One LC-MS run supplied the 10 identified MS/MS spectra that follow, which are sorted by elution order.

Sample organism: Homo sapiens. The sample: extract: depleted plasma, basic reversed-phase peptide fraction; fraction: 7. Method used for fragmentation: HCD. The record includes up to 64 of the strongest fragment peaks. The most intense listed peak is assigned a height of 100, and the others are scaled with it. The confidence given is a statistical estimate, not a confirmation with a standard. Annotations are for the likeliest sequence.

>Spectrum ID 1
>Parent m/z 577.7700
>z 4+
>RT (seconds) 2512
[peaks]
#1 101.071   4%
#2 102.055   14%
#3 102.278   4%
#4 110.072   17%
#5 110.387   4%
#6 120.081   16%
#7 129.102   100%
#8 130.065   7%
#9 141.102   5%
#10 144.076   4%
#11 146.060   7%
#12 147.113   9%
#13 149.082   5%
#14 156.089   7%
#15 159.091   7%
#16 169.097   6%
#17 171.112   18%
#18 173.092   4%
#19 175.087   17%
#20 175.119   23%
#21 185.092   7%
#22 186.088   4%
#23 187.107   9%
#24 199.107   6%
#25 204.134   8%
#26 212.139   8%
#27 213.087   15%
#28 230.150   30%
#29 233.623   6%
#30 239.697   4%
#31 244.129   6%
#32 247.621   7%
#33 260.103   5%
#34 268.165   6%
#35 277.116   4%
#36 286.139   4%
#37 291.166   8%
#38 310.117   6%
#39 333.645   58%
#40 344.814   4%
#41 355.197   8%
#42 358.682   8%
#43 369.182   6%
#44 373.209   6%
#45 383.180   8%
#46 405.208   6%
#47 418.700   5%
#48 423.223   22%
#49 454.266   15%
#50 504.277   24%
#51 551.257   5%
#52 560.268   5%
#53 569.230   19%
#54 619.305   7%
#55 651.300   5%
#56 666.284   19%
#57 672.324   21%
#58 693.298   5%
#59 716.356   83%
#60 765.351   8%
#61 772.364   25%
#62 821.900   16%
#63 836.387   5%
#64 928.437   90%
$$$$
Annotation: y1 at 175.119; y3 at 405.208; y4 at 504.277; y5 at 619.305; y6 at 716.356; y6^2 at 358.682; y8 at 928.437; y12^2 at 672.324; y14^2 at 772.364; y15^2 at 821.900; y18^3 at 651.300; b2 at 199.107; b3 at 286.139; b5^2 at 247.621; b6 at 551.257; b7 at 666.284; b7^2 at 333.645; b8 at 765.351; b8^2 at 383.180; b9 at 836.387; b9^2 at 418.700; y4-NH3^2 at 244.129; a2 at 171.112; internal PD-CO at 185.092; internal TK-H2O at 212.139; internal PD at 213.087; internal TK at 230.150; internal HGN[Deamidated] at 310.117; Imm-E at 102.055; Imm-H at 110.072
Peptide matches:
- PTSAHGN[Deamidated]VAEGETKPDPDVTER	0.99

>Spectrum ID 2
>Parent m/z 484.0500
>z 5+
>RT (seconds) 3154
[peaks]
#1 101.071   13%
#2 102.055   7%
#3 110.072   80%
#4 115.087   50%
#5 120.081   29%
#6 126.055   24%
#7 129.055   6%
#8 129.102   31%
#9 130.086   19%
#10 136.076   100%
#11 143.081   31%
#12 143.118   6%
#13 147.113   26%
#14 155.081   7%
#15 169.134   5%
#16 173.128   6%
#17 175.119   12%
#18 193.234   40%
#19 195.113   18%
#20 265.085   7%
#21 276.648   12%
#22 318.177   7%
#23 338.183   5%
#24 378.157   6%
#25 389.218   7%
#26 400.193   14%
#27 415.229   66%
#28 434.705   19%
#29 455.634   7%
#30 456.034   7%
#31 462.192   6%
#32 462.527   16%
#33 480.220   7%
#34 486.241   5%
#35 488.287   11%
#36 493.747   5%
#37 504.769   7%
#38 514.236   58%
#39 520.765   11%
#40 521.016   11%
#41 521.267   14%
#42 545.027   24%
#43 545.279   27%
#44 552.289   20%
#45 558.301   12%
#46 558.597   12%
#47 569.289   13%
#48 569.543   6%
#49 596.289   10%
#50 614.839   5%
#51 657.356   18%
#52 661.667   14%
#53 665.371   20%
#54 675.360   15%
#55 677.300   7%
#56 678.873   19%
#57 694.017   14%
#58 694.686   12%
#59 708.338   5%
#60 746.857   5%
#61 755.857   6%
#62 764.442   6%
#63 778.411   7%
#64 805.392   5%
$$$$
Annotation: y1 at 147.113; y3 at 318.177; y4 at 415.229; y5 at 552.289; y5^2 at 276.648; y6 at 665.371; y7 at 764.442; y15^3 at 558.597; y16^3 at 596.289; y18^3 at 661.667; y19^3 at 694.017; y21^5 at 455.634; b2 at 143.081; y1-H2O at 129.102; y1-NH3 at 130.086; a2 at 115.087; internal PPPP at 389.218; internal PPPPV at 488.287; Imm-Q at 101.071; Imm-E at 102.055; Imm-H at 110.072
Peptide matches:
- AAPPPPVLM[Oxidation]HHGESSQVLHPGNK	0.99

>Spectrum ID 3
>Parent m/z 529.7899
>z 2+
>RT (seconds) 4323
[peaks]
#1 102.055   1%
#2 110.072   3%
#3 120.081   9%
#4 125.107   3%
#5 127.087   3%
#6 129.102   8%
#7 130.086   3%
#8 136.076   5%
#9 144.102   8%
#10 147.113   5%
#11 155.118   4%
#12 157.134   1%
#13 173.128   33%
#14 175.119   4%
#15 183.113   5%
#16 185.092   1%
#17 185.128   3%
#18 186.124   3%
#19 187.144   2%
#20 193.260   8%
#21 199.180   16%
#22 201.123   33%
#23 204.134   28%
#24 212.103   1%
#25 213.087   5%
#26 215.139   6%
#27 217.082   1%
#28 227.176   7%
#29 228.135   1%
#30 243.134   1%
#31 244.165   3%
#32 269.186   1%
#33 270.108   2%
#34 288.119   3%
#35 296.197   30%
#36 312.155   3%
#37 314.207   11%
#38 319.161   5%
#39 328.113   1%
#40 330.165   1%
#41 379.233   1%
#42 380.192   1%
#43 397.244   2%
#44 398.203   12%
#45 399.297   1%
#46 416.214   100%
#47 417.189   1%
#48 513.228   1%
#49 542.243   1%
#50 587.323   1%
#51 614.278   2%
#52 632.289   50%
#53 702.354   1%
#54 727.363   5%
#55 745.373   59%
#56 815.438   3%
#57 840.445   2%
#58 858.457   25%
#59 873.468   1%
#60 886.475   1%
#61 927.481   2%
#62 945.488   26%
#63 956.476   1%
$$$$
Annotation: y1 at 147.113; y2 at 204.134; y3 at 319.161; y4 at 416.214; y6 at 632.289; y7 at 745.373; y8 at 858.457; y9 at 945.488; b2 at 201.123; b3 at 314.207; y1-H2O at 129.102; y1-NH3 at 130.086; y2-H2O at 186.124; y4-H2O at 398.203; y5-H2O at 513.228; y6-H2O at 614.278; y7-H2O at 727.363; y8-H2O at 840.445; y9-H2O at 927.481; b2-H2O at 183.113; b3-H2O at 296.197; a2 at 173.128; internal DP-CO at 185.092; internal LT-CO at 187.144; internal IL-CO at 199.180; internal DP at 213.087; internal LT at 215.139; internal TD at 217.082; internal IL at 227.176; internal PDG at 270.108; internal LTD-H2O at 312.155; internal DPD at 328.113; internal LTD at 330.165
Peptide matches:
- LSILTDPDGK	0.99

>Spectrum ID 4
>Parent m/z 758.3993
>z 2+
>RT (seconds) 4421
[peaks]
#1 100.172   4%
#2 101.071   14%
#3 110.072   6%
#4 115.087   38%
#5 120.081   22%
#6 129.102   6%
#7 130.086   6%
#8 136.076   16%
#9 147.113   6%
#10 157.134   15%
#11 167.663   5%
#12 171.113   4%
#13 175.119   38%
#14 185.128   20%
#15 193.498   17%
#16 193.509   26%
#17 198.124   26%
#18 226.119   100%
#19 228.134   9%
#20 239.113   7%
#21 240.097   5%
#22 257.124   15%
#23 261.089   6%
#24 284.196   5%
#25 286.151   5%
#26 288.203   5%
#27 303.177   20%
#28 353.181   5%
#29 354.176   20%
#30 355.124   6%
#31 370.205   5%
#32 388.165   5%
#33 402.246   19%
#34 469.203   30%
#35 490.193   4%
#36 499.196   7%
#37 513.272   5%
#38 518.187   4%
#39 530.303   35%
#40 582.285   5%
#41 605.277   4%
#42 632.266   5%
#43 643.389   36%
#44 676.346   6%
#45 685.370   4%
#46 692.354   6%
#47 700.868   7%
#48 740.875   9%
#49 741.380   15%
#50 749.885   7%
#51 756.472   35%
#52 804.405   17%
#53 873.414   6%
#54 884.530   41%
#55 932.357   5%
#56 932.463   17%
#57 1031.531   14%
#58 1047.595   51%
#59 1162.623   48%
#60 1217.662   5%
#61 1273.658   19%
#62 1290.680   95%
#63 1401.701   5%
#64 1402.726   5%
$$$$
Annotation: y1 at 175.119; y2 at 303.177; y3 at 402.246; y4 at 530.303; y5 at 643.389; y6 at 756.472; y7 at 884.530; y8 at 1047.595; y9 at 1162.623; y10 at 1290.680; b2 at 226.119; b3 at 354.176; b4 at 469.203; b5 at 632.266; b7 at 873.414; y2-NH3 at 286.151; y4-NH3 at 513.272; y10-NH3 at 1273.658; y11-NH3 at 1401.701; y11-H2O^2 at 700.868; a2 at 198.124; precursor-NH3^2 at 749.885; internal QV at 228.134; internal QQ at 257.124; Imm-Q at 101.071; Imm-Y at 136.076
Peptide matches:
- PQQDYQLLQVQR	0.99

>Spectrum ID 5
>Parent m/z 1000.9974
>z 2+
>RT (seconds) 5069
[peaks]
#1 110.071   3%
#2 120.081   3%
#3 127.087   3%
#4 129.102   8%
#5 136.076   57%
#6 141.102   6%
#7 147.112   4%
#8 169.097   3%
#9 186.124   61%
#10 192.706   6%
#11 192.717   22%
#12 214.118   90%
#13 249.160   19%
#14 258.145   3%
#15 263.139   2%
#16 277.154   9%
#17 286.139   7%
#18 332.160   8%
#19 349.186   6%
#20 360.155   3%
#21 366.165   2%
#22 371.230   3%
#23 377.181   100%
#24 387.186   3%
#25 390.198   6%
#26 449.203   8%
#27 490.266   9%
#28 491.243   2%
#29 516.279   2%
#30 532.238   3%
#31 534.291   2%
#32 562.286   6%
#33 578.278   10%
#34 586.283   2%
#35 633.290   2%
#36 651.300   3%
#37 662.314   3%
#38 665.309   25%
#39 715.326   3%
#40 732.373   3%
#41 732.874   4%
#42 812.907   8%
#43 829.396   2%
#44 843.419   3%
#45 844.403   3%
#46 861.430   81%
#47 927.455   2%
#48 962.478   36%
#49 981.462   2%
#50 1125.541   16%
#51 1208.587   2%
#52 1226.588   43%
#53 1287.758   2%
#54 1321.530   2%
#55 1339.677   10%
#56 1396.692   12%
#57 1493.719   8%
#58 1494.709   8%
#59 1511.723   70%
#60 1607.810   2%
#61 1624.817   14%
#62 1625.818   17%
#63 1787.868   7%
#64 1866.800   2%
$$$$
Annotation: y1 at 147.112; y3 at 390.198; y4 at 491.243; y5 at 578.278; y6 at 665.309; y8 at 861.430; y9 at 962.478; y10 at 1125.541; y11 at 1226.588; y12 at 1339.677; y13 at 1396.692; y14 at 1511.723; y15 at 1624.817; y15^2 at 812.907; y16 at 1787.868; b2 at 214.118; b3 at 377.181; b4 at 490.266; b6 at 662.314; y1-H2O at 129.102; y2-H2O at 258.145; y8-H2O at 843.419; y8-NH3 at 844.403; y11-H2O at 1208.587; b3-NH3 at 360.155; b14-NH3 at 1493.719; a2 at 186.124; a3 at 349.186; internal YI-CO at 249.160; internal VY at 263.139; internal YI at 277.154; internal IN[Deamidated]G at 286.139; internal TYT at 366.165; internal N[Deamidated]GIT at 387.186; internal YIN[Deamidated]G at 449.203; internal PVSSTN at 586.283; Imm-Y at 136.076; y15 isotope at 1625.818
Peptide matches:
- NVYIN[Deamidated]GITYTPVSSTNEK	0.99

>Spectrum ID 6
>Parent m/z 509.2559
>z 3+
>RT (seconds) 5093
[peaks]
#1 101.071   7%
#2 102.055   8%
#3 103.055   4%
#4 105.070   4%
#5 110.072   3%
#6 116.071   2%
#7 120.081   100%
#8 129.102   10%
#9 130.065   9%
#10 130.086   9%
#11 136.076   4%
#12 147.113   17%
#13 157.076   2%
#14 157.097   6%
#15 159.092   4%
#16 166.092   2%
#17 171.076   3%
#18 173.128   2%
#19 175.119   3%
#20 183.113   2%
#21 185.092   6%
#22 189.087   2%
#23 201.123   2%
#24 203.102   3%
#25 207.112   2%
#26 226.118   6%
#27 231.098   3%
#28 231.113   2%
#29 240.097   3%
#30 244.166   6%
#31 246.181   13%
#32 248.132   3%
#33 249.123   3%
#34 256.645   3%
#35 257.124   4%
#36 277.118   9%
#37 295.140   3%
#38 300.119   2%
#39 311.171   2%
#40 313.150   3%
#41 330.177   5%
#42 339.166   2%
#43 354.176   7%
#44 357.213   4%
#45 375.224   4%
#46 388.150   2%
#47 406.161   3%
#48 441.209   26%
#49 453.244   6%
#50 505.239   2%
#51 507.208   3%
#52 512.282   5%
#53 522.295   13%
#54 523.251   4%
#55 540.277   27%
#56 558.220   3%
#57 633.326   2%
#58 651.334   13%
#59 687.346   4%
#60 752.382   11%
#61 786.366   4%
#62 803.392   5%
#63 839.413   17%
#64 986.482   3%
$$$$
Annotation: y1 at 147.113; y2 at 246.181; y3 at 375.224; y4 at 522.295; y5 at 651.334; y6 at 752.382; y7 at 839.413; y8 at 986.482; b2 at 185.092; b3 at 313.150; b4 at 441.209; b5 at 540.277; b6 at 687.346; y1-H2O at 129.102; y1-NH3 at 130.086; y3-H2O at 357.213; y5-H2O at 633.326; b3-H2O at 295.140; b5-NH3 at 523.251; a2 at 157.097; a5 at 512.282; internal ST-H2O at 171.076; internal ST at 189.087; internal TE-CO at 203.102; internal PQ at 226.118; internal TE at 231.098; internal EF-CO at 249.123; internal QQ at 257.124; internal EF at 277.118; internal PQQ at 354.176; internal EFE-H2O at 388.150; internal EFE at 406.161; internal PQQV at 453.244; internal TEFE at 507.208; Imm-Q at 101.071; Imm-E at 102.055; Imm-F at 120.081
Peptide matches:
- SPQQVFSTEFEVK	0.99

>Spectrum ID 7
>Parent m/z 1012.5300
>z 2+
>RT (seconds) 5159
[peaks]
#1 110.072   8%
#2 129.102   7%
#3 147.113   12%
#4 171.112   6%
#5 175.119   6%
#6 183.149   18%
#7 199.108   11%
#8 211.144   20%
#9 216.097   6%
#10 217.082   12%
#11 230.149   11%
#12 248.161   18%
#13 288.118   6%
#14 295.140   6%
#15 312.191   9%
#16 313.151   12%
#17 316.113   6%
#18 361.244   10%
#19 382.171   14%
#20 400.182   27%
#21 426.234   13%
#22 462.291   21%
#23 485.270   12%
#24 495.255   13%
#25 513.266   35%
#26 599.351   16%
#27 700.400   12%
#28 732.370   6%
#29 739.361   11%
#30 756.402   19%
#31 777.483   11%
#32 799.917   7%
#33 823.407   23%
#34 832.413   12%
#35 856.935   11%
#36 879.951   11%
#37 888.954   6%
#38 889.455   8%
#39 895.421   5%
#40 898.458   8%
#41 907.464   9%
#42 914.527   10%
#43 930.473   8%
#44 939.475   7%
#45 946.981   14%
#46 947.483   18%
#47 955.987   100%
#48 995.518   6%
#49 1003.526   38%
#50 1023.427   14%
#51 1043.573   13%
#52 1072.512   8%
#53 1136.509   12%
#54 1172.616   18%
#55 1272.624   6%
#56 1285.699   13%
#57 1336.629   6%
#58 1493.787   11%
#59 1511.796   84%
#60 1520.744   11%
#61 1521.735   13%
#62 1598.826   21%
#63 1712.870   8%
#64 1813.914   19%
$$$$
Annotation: y1 at 147.113; y2 at 248.161; y3 at 361.244; y4 at 462.291; y5 at 599.351; y6 at 700.400; y8 at 914.527; y9 at 1043.573; y10 at 1172.616; y11 at 1285.699; y13 at 1511.796; y13^2 at 756.402; y14 at 1598.826; y14^2 at 799.917; y15 at 1712.870; y15^2 at 856.935; y16 at 1813.914; y16^2 at 907.464; y17^2 at 955.987; b2 at 211.144; b3 at 312.191; b4 at 426.234; b5 at 513.266; b7 at 739.361; b15^2 at 832.413; b16^2 at 888.954; b17^2 at 939.475; y1-H2O at 129.102; y2-H2O at 230.149; y13-H2O at 1493.787; y16-H2O^2 at 898.458; y17-H2O^2 at 946.981; y17-NH3^2 at 947.483; b5-H2O at 495.255; b15-H2O^2 at 823.407; b16-H2O^2 at 879.951; b17-H2O^2 at 930.473; a2 at 183.149; a5 at 485.270; precursor-H2O^2 at 1003.526; internal PT-CO at 171.112; internal PT at 199.108; internal TN at 216.097; internal PTN-H2O at 295.140; internal PTN at 313.151; internal PTNS at 400.182; Imm-H at 110.072; b16^2 isotope at 889.455
Peptide matches:
- IPTNSPELEETLTHTITK	0.99

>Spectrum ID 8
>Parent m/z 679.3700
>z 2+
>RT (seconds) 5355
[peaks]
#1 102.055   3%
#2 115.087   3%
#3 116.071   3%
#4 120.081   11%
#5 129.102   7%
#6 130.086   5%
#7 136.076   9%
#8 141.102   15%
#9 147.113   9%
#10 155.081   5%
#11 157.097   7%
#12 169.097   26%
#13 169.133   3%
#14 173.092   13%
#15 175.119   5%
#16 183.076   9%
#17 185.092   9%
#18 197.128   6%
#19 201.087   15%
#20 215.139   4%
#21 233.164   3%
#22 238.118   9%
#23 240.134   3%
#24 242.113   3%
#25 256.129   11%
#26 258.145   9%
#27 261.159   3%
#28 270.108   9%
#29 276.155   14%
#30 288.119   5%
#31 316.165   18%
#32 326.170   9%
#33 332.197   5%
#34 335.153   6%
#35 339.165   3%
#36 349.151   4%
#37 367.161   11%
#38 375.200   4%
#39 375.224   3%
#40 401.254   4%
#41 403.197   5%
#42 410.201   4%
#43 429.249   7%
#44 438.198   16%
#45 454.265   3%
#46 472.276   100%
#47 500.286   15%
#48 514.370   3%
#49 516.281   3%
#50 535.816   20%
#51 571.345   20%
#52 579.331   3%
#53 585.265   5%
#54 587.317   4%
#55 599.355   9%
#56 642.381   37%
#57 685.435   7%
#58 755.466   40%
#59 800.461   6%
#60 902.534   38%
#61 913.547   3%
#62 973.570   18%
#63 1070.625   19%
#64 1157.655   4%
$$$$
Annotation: y1 at 147.113; y2 at 276.155; y3 at 375.224; y4 at 472.276; y5 at 571.345; y6 at 642.381; y7 at 755.466; y8 at 902.534; y9 at 973.570; y10 at 1070.625; y10^2 at 535.816; y11 at 1157.655; y11^2 at 579.331; b2 at 201.087; b3 at 288.119; y1-H2O at 129.102; y1-NH3 at 130.086; y2-H2O at 258.145; y4-H2O at 454.265; b2-H2O at 183.076; b3-H2O at 270.108; b4-H2O at 367.161; b5-H2O at 438.198; b6-H2O at 585.265; a1 at 102.055; a2 at 173.092; internal PA-CO at 141.102; internal SP-CO at 157.097; internal PA at 169.097; internal VP-CO at 169.133; internal SP at 185.092; internal VP at 197.128; internal FL-CO at 233.164; internal ASP-H2O at 238.118; internal ASP at 256.129; internal FL at 261.159; internal PAF at 316.165; internal PVE at 326.170; internal AFL at 332.197; internal SPAF at 403.197; internal PAFL at 429.249; internal PAFLA at 500.286; internal PAFLAV at 599.355; Imm-F at 120.081
Peptide matches:
- EASPAFLAVPVEK	0.99

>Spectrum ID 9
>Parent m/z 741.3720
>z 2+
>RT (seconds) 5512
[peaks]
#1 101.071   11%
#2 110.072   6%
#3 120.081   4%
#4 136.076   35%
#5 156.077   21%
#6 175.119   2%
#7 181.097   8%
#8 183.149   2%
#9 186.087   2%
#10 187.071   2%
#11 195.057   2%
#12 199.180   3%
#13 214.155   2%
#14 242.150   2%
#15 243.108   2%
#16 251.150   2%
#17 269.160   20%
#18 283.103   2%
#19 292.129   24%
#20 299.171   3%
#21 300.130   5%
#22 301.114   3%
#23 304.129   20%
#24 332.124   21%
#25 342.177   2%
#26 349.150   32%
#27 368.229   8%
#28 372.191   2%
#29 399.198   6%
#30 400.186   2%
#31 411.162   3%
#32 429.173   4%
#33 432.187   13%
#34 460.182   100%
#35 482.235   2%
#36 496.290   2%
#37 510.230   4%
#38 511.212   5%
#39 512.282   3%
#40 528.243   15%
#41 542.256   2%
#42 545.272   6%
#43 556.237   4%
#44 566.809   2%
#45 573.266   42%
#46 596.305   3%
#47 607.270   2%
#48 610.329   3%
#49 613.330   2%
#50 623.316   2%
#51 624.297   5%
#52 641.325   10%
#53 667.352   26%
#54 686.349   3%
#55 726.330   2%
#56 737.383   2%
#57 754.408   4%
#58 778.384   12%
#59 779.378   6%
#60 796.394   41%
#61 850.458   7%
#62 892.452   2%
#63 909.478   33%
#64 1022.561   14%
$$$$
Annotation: y1 at 156.077; y2 at 269.160; y3 at 368.229; y4 at 496.290; y5 at 610.329; y6 at 667.352; y7 at 796.394; y8 at 909.478; y9 at 1022.561; b3 at 332.124; b4 at 460.182; b5 at 573.266; b6 at 686.349; y2-H2O at 251.150; y7-H2O at 778.384; y8-NH3 at 892.452; y10-H2O^2 at 566.809; b5-NH3 at 556.237; a3 at 304.129; a4 at 432.187; a5 at 545.272; internal EG at 187.071; internal QL-CO at 214.155; internal QL at 242.150; internal NQ at 243.108; internal EGN-H2O at 283.103; internal YQ at 292.129; internal GNQ at 300.130; internal EGN at 301.114; internal NQV at 342.177; internal GYQ at 349.150; internal GNQV at 399.198; internal EGNQ at 429.173; Imm-Q at 101.071; Imm-H at 110.072; Imm-Y at 136.076
Peptide matches:
- [Gln->pyro-Glu]-QGYQLIEGNQVLH	0.99

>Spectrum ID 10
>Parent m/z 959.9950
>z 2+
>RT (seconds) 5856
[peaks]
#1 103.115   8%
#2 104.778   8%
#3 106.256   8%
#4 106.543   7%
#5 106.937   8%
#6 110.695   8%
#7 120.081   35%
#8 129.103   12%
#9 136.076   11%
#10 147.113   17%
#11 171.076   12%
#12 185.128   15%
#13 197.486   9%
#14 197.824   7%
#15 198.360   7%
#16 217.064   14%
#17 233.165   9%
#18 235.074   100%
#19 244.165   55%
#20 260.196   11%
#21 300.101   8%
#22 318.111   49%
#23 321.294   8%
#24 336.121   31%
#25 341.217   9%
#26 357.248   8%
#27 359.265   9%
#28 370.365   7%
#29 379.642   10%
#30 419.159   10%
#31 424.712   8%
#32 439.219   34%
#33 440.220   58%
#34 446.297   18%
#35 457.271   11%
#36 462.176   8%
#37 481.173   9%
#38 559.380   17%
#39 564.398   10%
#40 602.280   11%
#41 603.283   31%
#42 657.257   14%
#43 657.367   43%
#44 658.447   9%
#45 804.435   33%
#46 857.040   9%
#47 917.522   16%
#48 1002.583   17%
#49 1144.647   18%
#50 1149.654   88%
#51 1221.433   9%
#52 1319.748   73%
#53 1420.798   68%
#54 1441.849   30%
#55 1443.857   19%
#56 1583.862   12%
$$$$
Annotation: y1 at 147.113; y2 at 260.196; y3 at 359.265; y4 at 446.297; y5 at 559.380; y6 at 658.447; y9 at 1002.583; y10 at 1149.654; y12 at 1319.748; y13 at 1420.798; y14 at 1583.862; b2 at 235.074; b3 at 336.121; b6 at 657.257; y1-H2O at 129.103; b2-CH4SO at 171.076; b2-H2O at 217.064; b3-H2O at 318.111; b4-H2O at 481.173; internal QVL at 341.217; Imm-F at 120.081; Imm-Y at 136.076
Peptide matches:
- M[Oxidation]STYTGIFTDQVLSVLK	0.99